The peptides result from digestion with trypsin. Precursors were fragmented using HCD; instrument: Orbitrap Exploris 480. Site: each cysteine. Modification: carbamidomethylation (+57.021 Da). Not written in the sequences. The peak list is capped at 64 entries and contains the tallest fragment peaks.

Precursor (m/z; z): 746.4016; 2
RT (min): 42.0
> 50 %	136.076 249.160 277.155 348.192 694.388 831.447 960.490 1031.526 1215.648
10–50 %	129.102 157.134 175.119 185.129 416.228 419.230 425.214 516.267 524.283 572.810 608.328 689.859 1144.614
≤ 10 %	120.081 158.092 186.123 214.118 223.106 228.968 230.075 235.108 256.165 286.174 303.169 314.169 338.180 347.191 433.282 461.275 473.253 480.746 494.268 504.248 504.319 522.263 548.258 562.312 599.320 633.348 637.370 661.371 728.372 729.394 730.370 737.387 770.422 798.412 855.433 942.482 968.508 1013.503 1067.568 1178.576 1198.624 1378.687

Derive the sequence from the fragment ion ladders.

The neutral mass of the precursor (m/z 746.4016, 2+) is 1490.789 Da.

Here is the y series, read from the C-terminus and starting from water plus a proton (19.018):
y1 175.119: +156.101 = R
y2 338.180: +163.061 = Y
y3 425.214: +87.034 = S
y4 524.283: +99.069 = V
y5 637.370: +113.087 = L/I
y6 694.388: +57.018 = G
y7 831.447: +137.059 = H
y8 960.490: +129.043 = E
y9 1031.526: +71.036 = A
y10 1144.614: +113.088 = L/I
y11 1215.648: +71.034 = A
From the last y ion to the whole peptide (MH+): 276.15 = maybe L/I + Y; order not shown

b series from the N-terminal end, starting value H+ (1.007):
b2 277.155: +276.148 = maybe L/I + Y; order not shown
b3 348.192: +71.037 = A
b4 461.275: +113.083 = L/I
b ion 798.412: +337.137 = residues not identified by this step
b ion 855.433: +57.021 = G

Together the steps give [276.148]ALAEHGLVSYR, with each open stretch written as its mass. Any L could be I.

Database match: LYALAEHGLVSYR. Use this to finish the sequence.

Gap 276.148 -> LY (276.147)
Total: 1490.788 Da calculated, 1490.789 Da from the precursor.

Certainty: confident, 99%
Identified fragments:
Imm-Y	136.076
AL-CO internal	157.134
y(1)-NH3	158.092
y(1)	175.119
AL internal	185.129
YA internal	235.108
a(2)	249.160
ALA internal	256.165
b(2)	277.155
LAE internal	314.169
y(2)	338.180
b(3)	348.192
y(7)(2+)	416.228
YALA internal	419.230
y(3)	425.214
a(4)	433.282
b(4)	461.275
y(8)(2+)	480.746
y(9)(2+)	516.267
y(4)	524.283
y(10)(2+)	572.810
y(11)-H2O(2+)	599.320
y(11)(2+)	608.328
y(5)	637.370
y(12)(2+)	689.859
y(6)	694.388
a(7)	770.422
b(7)	798.412
y(7)	831.447
b(8)	855.433
y(8)-H2O	942.482
y(8)	960.490
y(9)	1031.526
y(10)	1144.614
y(11)-NH3	1198.624
y(11)	1215.648